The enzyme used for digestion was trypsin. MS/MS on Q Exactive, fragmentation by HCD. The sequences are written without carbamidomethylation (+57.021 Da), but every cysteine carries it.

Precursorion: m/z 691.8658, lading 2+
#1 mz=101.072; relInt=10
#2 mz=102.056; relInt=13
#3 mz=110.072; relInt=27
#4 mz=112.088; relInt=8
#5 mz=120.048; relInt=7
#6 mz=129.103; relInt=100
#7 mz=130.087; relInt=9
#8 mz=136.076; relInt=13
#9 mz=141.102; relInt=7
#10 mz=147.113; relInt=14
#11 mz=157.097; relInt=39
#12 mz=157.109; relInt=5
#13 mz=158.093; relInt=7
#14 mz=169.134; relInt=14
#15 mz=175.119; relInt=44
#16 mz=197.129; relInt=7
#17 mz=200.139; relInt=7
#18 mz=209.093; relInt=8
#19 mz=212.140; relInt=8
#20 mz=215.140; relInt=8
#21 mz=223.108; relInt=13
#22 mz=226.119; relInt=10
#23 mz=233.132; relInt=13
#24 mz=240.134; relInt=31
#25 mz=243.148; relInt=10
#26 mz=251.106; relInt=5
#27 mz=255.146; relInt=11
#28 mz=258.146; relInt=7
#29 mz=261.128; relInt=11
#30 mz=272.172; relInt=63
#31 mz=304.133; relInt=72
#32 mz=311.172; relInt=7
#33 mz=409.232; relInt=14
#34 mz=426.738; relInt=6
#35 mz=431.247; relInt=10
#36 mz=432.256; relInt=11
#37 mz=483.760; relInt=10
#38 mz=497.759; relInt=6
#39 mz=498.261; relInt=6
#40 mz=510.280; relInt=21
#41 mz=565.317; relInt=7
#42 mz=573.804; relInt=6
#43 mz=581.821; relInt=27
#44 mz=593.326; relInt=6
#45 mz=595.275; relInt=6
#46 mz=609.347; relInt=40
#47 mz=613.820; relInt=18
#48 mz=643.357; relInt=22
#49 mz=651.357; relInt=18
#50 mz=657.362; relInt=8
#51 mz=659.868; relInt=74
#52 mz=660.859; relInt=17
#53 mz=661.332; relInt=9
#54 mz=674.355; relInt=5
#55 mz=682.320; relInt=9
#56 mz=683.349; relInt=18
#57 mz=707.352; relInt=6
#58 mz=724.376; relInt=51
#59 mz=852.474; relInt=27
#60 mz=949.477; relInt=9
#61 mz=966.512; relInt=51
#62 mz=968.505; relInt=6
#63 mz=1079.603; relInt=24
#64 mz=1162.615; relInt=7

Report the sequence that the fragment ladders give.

The precursor ion (m/z 691.8658, charge 2+) has a neutral mass of 1381.717 Da.

y ladder as read from the C-terminus, with water plus a proton (19.018) as the base:
y1 175.119: +156.101 = R
y2 272.172: +97.053 = P
y3 409.232: +137.060 = H
y4 510.280: +101.048 = T
y5 609.347: +99.067 = V
y6 724.376: +115.029 = D
y7 852.474: +128.098 = K
y8 966.512: +114.038 = N
y9 1079.603: +113.091 = L/I
MH+ exceeds the last y ion by 303.12, corresponding to a gap (could be M(+15.99) + R, in either order)

Reading the b ions from the N-terminus, with a proton (1.007) as the start:
b? 157.097: +156.090 = a gap (could be R, or G + V, in either order)
b? 304.133: +147.036 = M(+15.99)

These steps get as far as <gap 156.090>M[+15.9949]LNKDVTHPR, leaving the gaps open. Mass does not tell L from I, so L stands for either.

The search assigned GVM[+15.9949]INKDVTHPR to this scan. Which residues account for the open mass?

GV weighs 156.090, for the gap of 156.090.
Total: 1381.714 Da calculated, 1381.717 Da from the precursor.

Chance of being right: 0.99
Assignments: immonium H = 110.072, immonium R-NH3 = 112.088, a2 = 129.103, b2 = 157.097, y1-H2O = 157.109, y1-NH3 = 158.093, y1 = 175.119, M[+15.9949]I-CO internal = 233.132, b3-CH4SO = 240.134, NK internal = 243.148, y2-NH3 = 255.146, M[+15.9949]I internal = 261.128, y2 = 272.172, b3 = 304.133, y3 = 409.232, y7++ = 426.738, y8++ = 483.760, y4 = 510.280, y10-CH4SO++ = 581.821, y5 = 609.347, y10++ = 613.820, prec-CH4SO++ = 659.868, prec-NH3++ = 683.349, y6-NH3 = 707.352, y6 = 724.376, y7 = 852.474, y8 = 966.512, y9 = 1079.603